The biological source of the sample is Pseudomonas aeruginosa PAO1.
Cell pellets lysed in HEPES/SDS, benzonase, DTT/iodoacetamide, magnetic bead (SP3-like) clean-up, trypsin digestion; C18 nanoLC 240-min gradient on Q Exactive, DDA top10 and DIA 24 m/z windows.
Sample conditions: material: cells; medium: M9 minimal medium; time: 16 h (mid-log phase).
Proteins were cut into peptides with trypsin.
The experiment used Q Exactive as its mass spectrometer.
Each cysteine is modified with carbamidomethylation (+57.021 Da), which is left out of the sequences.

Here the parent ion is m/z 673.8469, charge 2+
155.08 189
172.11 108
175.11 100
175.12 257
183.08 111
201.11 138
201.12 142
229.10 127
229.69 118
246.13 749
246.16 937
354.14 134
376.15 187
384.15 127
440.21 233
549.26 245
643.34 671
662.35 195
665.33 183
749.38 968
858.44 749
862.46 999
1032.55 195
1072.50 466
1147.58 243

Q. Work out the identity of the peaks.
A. 175.12 y1, 246.16 y2, 549.26 y5, 662.35 y6, 749.38 y7, 862.46 y8, 1032.55 y10, 1147.58 y11, 183.08 b2-NH3, 354.14 b4-H2O, 172.11 a2, 665.33 precursor-NH3(2+), 201.12 int LS

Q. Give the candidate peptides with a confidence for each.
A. QADGILSLSTDAR - 99%

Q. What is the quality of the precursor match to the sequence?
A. The m/z should be 673.8492 in theory, so the error is -3.3 ppm.

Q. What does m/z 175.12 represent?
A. That peak, m/z 175.12, is y1: the last residue (R), charge 1+.